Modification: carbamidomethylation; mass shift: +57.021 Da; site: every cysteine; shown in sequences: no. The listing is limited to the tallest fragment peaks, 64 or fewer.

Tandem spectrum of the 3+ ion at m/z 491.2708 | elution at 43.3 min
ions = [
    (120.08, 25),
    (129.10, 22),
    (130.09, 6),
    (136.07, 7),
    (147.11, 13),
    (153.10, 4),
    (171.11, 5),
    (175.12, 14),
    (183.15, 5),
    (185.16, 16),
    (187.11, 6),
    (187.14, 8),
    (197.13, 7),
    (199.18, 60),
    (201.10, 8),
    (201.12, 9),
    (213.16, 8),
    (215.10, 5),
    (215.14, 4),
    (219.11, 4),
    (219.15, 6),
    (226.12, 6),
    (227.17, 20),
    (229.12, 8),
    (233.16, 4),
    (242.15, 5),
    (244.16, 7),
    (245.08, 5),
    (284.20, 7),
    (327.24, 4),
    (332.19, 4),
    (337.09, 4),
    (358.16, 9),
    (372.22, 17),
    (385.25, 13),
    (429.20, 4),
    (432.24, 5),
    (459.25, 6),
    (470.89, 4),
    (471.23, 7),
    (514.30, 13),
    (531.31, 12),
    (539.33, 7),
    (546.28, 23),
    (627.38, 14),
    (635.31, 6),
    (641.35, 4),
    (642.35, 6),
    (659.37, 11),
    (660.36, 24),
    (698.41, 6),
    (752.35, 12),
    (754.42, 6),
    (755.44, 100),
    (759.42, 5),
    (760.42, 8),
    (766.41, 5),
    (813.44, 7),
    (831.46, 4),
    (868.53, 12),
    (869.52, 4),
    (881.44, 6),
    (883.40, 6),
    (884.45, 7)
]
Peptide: VLEDLAATLSSPQK
Certainty: very strong, 99%
Could also be: -
Mods: none
Chemical formula: C64H110N16O23
Calculated monoisotopic mass: 1470.7930 Da
Precursor error: -1.6 ppm
Backbone bonds with an ion: 8 of 13
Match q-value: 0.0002
Protein: Abnormal embryogenesis protein 30 (emb-30, P34441)
Residues: 705-718
Assigned peaks: 129.10 = y1-H2O, 130.09 = y1-NH3, 147.11 = y1, 185.16 = a2, 213.16 = b2, 372.22 = y3, 459.25 = y4, 546.28 = y5, 641.35 = b6, 642.35 = y6-NH3, 659.37 = y6, 760.42 = y7, 813.44 = b8, 831.46 = y8

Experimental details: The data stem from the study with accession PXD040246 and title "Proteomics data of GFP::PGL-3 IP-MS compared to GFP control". The sample comes from Caenorhabditis elegans. Conditions of this sample: material: embryos; treatment: heat stress (26 °C); extract: GFP-Trap immunoprecipitation. Cleaved with trypsin. MS2 spectra: HCD, acquired on Orbitrap Exploris 480.